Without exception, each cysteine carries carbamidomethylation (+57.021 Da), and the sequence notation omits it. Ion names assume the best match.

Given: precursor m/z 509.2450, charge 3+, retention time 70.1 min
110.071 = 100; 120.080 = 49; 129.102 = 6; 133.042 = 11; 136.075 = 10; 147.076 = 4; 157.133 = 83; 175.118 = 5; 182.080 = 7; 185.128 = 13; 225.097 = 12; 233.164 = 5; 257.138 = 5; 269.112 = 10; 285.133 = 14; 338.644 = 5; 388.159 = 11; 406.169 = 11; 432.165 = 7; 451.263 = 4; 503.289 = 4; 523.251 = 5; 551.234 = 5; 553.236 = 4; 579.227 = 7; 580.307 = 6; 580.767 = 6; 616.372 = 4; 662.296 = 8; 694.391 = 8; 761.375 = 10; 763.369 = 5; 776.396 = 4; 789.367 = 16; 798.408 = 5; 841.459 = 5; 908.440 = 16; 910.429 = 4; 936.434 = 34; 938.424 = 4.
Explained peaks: imm H = 110.071, imm F = 120.080, imm C(cam) = 133.042, imm Y = 136.075, a2 = 157.133, y1 = 182.080, b2 = 185.128, int. HS = 225.097, int. FH-28 = 257.138, y2 = 269.112, int. FH = 285.133, y3-18 = 388.159, y3 = 406.169, int. CDR = 432.165, y4 = 553.236, int. CDRF = 579.227, y10-18^2 = 662.296, y6 = 763.369
Peptide: ALCDRFPIFHSY
Confidence: confident
Modified residues: only the fixed ones
Theoretical neutral mass: 1524.7184 Da
Error: -3.4 ppm
Share of listed intensity explained: 69%
Protein: Serine hydroxymethyltransferase (glyA, A0A0K2G6K8)
Species: Nitrospira moscoviensis
Observed mass: 1524.713 Da
Order not shown by the fragments: A1-L2, C3-F6, P7-I8

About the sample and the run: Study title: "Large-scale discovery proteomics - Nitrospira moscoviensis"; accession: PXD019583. organism=Nitrospira moscoviensis. Conditions of this sample: run type: fraction series; strain: M-1; genome: NZ_CP011801.1; material: cells; medium: NOB mineral salts medium with nitrite; setting: membrane bioreactor, steady state; extract: soluble protein fraction, high pH reversed-phase fractionated; fraction: high pH fraction 6. Protein digestion was performed with trypsin. Data acquired on Q Exactive.